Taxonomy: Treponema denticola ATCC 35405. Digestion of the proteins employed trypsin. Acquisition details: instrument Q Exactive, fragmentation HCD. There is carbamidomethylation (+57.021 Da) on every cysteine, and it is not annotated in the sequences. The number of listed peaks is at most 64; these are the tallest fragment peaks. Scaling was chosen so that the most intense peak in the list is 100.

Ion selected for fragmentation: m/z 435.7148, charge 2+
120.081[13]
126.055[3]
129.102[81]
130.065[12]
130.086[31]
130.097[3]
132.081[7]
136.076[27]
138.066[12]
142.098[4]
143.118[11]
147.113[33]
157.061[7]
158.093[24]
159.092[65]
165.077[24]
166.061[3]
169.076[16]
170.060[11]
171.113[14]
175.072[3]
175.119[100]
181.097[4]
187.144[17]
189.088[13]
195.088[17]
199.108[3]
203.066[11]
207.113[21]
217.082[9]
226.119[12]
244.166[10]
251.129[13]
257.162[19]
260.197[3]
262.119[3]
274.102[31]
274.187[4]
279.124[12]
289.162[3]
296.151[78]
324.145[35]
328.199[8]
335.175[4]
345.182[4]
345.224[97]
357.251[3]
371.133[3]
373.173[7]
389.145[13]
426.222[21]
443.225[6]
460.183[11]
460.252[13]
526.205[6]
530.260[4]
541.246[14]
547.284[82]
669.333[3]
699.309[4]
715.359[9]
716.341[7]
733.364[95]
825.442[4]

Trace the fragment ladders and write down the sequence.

The precursor has m/z 435.7148 and charge 2+, which gives a neutral mass of 869.415 Da.

Here is the y series, read from the C-terminus and starting from water plus a proton (19.018):
y1 175.119: +156.101 = R
y2 274.187: +99.068 = V
y3 345.224: +71.037 = A
y4 460.252: +115.028 = D
y5 547.284: +87.032 = S
y6 733.364: +186.080 = W
What is left from the last y ion to MH+: 137.06 = H

For the b series, read from the N-terminus and start from a proton (1.007):
b2 324.145: +323.138 = a gap, perhaps H + W
b4 526.205: +202.060 = a gap, perhaps A + M, or D + S
Mass difference, last b ion to MH+ minus H2O: 326.21 = a stretch of undetermined residues

Match: HWSDAVR, calculated mass 869.414 Da.

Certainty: 99%
Fragment matches: 175.119 -> y1 | 274.187 -> y2 | 345.224 -> y3 | 460.252 -> y4 | 547.284 -> y5 | 733.364 -> y6 | 324.145 -> b2 | 526.205 -> b4 | 158.093 -> y1-NH3 | 257.162 -> y2-NH3 | 328.199 -> y3-NH3 | 443.225 -> y4-NH3 | 530.260 -> y5-NH3 | 715.359 -> y6-H2O | 716.341 -> y6-NH3 | 296.151 -> a2 | 143.118 -> int AV-CO | 171.113 -> int AV | 175.072 -> int SD-CO | 203.066 -> int SD | 274.102 -> int SDA | 371.133 -> int WSD-H2O | 373.173 -> int SDAV | 389.145 -> int WSD | 460.183 -> int WSDA | 159.092 -> imm W